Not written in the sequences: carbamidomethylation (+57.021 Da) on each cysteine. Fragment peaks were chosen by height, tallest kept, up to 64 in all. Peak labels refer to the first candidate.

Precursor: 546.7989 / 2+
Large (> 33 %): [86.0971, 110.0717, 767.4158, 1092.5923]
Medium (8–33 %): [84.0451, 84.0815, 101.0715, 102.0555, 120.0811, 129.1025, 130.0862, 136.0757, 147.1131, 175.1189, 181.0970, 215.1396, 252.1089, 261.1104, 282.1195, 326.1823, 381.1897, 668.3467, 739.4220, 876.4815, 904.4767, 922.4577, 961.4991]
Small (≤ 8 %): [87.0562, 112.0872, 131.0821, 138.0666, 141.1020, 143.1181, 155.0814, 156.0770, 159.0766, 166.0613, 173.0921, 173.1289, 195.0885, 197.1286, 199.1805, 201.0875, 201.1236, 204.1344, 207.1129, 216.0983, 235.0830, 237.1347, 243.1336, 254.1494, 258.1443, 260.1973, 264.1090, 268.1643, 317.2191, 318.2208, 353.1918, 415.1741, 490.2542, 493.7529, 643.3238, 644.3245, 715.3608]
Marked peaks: 84.0451 [imm Q-NH3], 86.0971 [imm L/I], 101.0715 [imm Q], 110.0717 [imm H], 112.0872 [imm R-NH3], 326.1823 [y3], 668.3467 [b6], 739.4220 [a7], 767.4158 [b7], 876.4815 [a8], 904.4767 [b8], 961.4991 [b9], 1092.5923 [p]
Candidate: AQRPSQVHGL
Reliability: possible, 40%
Precursor neutral mass: 1091.583 Da

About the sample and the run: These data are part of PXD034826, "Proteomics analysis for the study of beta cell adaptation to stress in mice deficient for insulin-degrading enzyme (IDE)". Sample: Mus musculus. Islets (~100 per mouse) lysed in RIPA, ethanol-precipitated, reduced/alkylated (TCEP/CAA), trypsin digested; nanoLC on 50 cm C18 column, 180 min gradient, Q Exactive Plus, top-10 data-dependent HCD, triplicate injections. Conditions of this sample: strain: NOD; material: pancreatic islets. Cleaved with trypsin. Note that fragments of known charge are reported as if singly charged.